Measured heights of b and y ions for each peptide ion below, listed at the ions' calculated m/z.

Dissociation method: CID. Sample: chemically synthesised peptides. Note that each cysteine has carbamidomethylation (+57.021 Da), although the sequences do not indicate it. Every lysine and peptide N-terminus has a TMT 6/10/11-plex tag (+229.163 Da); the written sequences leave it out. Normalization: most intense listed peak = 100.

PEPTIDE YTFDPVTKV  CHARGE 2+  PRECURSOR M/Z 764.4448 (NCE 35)
393.23[9] = b1
475.34[7] = y2
494.28[7] = b2
576.39[15] = y3
641.35[7] = b3
675.46[3] = y4
705.91[20] = b8(2+)
772.51[100] = y5
853.43[1] = b5
887.54[8] = y6
952.50[5] = b6
1034.61[9] = y7
1053.55[1] = b7
1135.66[13] = y8

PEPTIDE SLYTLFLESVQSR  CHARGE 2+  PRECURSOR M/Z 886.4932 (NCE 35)
262.15[2] = y2
317.20[31] = b1
390.21[5] = y3
430.29[37] = b2
489.28[7] = y4
576.31[89] = y5
593.35[59] = b3
671.85[2] = y11(2+)
694.40[56] = b4
705.35[33] = y6
807.48[78] = b5
818.44[49] = y7
954.55[81] = b6
965.51[100] = y8
1067.63[42] = b7
1078.59[54] = y9
1179.64[91] = y10
1196.68[85] = b8
1283.71[19] = b9
1342.70[83] = y11
1382.78[3] = b10
1455.78[37] = y12
1510.84[8] = b11
1597.87[8] = b12

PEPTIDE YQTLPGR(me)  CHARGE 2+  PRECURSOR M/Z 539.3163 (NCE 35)
189.13[14] = y1
343.21[22] = y3
393.23[30] = b1
456.29[10] = y4
521.29[24] = b2
557.34[20] = y5
622.34[34] = b3
685.40[36] = y6
735.42[100] = b4
832.48[4] = b5
889.50[38] = b6

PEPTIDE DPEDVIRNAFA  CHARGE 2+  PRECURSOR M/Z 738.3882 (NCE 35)
308.16[2] = y3
345.20[43] = b1
346.20[1] = y6(2+)
517.77[2] = y9(2+)
527.79[7] = b7(2+)
566.29[2] = y10(2+)
571.29[8] = b3
578.30[4] = y5
584.81[7] = b8(2+)
620.33[12] = b9(2+)
686.32[61] = b4
691.39[3] = y6
693.86[41] = b10(2+)
785.39[15] = b5
790.46[64] = y7
898.47[8] = b6
905.48[12] = y8
1034.53[1] = y9
1131.58[100] = y10

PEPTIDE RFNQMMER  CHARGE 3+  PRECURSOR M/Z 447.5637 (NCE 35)
175.12[22] = y1
193.64[3] = b1(2+)
283.62[2] = y4(2+)
304.16[9] = y2
324.19[7] = b3(2+)
347.65[2] = y5(2+)
386.27[4] = b1
388.22[13] = b4(2+)
404.68[2] = y6(2+)
435.20[33] = y3
453.74[12] = b5(2+)
478.21[1] = y7(2+)
519.26[30] = b6(2+)
533.34[2] = b2
566.24[16] = y4
583.79[100] = b7(2+)
647.38[1] = b3
694.30[3] = y5
775.44[1] = b4
808.34[1] = y6
906.48[1] = b5

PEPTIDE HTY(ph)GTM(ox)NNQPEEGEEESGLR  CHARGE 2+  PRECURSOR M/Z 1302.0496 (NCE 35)
432.26[3] = y4
468.28[2] = b2
561.30[4] = y5
690.34[4] = y6
819.38[1] = y7
876.41[15] = y8
946.90[1] = y17(2+)
1005.45[7] = y9
1016.41[2] = b6
1129.94[4] = b17(2+)
1130.45[5] = b7
1134.49[2] = y10
1158.45[2] = b18(2+)
1214.99[6] = b19(2+)
1231.54[32] = y11
1244.50[100] = b8
1359.60[5] = y12
1372.56[11] = b9
1473.65[2] = y13
1587.69[3] = y14
1598.65[2] = b11
1727.69[6] = b12
1892.79[2] = y17
1913.76[3] = b14

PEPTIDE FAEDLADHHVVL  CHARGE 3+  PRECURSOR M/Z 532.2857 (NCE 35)
231.17[5] = y2
302.68[2] = y5(2+)
330.24[1] = y3
395.71[1] = y7(2+)
452.26[9] = y8(2+)
467.30[2] = y4
509.77[5] = y9(2+)
564.78[3] = b8(2+)
577.32[4] = b3
604.36[1] = y5
609.81[1] = y11(2+)
633.31[31] = b9(2+)
682.84[100] = b10(2+)
692.35[13] = b4
719.38[9] = y6
732.38[39] = b11(2+)
790.42[3] = y7
805.43[3] = b5
991.49[3] = b7

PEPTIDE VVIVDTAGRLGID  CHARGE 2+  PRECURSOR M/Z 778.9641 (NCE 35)
247.13[1] = y2
329.24[34] = b1
401.72[1] = y8(2+)
417.23[1] = y4
428.31[36] = b2
459.24[1] = y9(2+)
541.39[32] = b3
570.85[31] = b9(2+)
573.34[4] = y5
614.85[8] = y12(2+)
627.39[12] = b10(2+)
630.36[12] = y6
640.46[19] = b4
655.90[46] = b11(2+)
701.39[7] = y7
712.45[77] = b12(2+)
755.49[100] = b5
802.44[92] = y8
856.53[10] = b6
917.47[20] = y9
927.57[7] = b7
984.59[5] = b8
1016.54[30] = y10
1129.62[28] = y11
1140.69[3] = b9
1228.69[40] = y12
1310.80[3] = b11

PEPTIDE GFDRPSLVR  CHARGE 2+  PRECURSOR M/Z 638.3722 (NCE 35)
353.20[1] = b4(2+)
364.23[5] = y6(2+)
387.27[1] = y3
434.26[2] = b2
474.30[2] = y4
501.78[3] = b7(2+)
549.29[100] = b3
551.32[17] = b8(2+)
571.36[36] = y5
705.39[8] = b4
727.46[49] = y6
842.48[3] = y7
1002.56[2] = b7
1101.63[18] = b8

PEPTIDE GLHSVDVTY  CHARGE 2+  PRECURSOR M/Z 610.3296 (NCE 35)
182.08[1] = y1
283.13[15] = y2
312.69[4] = b4(2+)
362.22[6] = b5(2+)
400.28[2] = b2
410.70[4] = y7(2+)
419.73[100] = b6(2+)
469.27[83] = b7(2+)
497.22[5] = y4
519.79[78] = b8(2+)
537.33[9] = b3
596.29[2] = y5
624.37[4] = b4
723.44[12] = b5
838.46[10] = b6
937.53[22] = b7

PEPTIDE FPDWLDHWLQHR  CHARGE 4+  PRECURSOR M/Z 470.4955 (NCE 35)
175.12[3] = y1
292.82[8] = y6(3+)
312.18[9] = y2
331.17[2] = y7(3+)
368.86[16] = y8(3+)
370.20[3] = y5(2+)
377.24[29] = b1
430.89[72] = y9(3+)
438.73[26] = y6(2+)
440.24[13] = y3
496.25[100] = y7(2+)
501.58[3] = y11(3+)
553.32[72] = y4
568.95[3] = b11(3+)
570.79[2] = b7(2+)
589.32[59] = b3
645.83[32] = y9(2+)
663.83[6] = b8(2+)
703.34[7] = y10(2+)
720.37[4] = b9(2+)
739.40[4] = y5
775.40[19] = b4
784.40[2] = b10(2+)
1003.51[1] = b6